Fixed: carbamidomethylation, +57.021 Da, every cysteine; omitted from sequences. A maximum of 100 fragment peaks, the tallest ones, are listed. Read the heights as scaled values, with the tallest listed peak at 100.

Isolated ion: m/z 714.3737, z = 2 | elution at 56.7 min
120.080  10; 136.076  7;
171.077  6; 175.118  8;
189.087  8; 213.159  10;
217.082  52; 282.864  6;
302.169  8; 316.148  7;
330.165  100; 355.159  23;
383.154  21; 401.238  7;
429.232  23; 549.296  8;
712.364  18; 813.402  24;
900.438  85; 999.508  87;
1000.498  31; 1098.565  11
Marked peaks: {"175.118": "y1 +R", "549.296": "y5", "712.364": "y6 +Y", "813.402": "y7 +T", "900.438": "y8 +S", "999.508": "y9 +V", "1098.565": "y10 +V", "217.082": "b2 +TD", "330.165": "b3 +L", "429.232": "b4 +V", "189.087": "a2", "302.169": "a3", "401.238": "a4", "213.159": "internal LV", "136.076": "imm Y"}
Possible identities:
1) TDLVVSTYTTATR: 0.99
Molecular formula: C61H102N16O23 | Monoisotopic mass: 1426.7304 Da | Mass error: +1.7 ppm | Cleavages seen: 8 of 12 | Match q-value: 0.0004 | Measured neutral mass: 1426.733 Da | Order taken from the database: T1-D2, T9-T12

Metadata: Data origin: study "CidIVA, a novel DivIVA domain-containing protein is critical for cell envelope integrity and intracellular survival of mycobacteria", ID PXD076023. Recorded for this sample: organism: Mycobacterium smegmatis; material: cell lysate immunoprecipitate; treatment: anti-FLAG pull-down; time: 12 h growth. The peptides result from digestion with trypsin. Fragmentation: HCD; instrument: orbitrap.